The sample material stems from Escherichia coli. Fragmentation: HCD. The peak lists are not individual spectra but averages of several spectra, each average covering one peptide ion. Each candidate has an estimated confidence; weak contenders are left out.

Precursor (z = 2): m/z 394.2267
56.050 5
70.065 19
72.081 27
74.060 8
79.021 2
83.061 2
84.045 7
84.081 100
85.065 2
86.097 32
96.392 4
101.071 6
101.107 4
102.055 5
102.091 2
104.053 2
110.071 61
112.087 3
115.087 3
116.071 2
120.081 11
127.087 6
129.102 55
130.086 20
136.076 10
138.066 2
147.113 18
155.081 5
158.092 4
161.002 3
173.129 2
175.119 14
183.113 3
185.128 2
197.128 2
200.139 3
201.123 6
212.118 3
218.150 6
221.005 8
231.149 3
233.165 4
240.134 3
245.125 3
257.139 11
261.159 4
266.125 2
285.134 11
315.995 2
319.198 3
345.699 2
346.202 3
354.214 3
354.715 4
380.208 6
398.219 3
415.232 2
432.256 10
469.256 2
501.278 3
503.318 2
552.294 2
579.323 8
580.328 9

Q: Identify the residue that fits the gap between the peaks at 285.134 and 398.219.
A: The gap equals 113.085 and corresponds to leucine or isoleucine (L/I), which has a residue mass of 113.084.

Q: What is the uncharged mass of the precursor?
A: 786.439 Da, found by subtracting 1.00728 from the m/z and multiplying the difference by 2.

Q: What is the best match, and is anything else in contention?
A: HFLATAK, near certain, 99%

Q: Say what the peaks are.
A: 74.060 [imm(T)], 84.081 [imm(K-NH3)], 86.097 [imm(L/I)], 101.107 [imm(K)], 110.071 [imm(H)], 120.081 [imm(F)], 129.102 [y(1)-H2O], 130.086 [y(1)-NH3], 147.113 [y(1)], 200.139 [y(2)-H2O], 201.123 [y(2)-NH3], 218.150 [y(2)], 257.139 [a(2)], 285.134 [b(2)], 319.198 [y(3)], 380.208 [b(3)-H2O], 398.219 [b(3)], 469.256 [b(4)], 503.318 [y(5)], 552.294 [b(5)-H2O]

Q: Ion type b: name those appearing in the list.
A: b2, b3 and b4.

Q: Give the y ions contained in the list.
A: y1, y2, y3 and y5.

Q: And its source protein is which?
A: Serine/threonine-protein kinase toxin HipA (hipA, P23874), residues 373 to 379.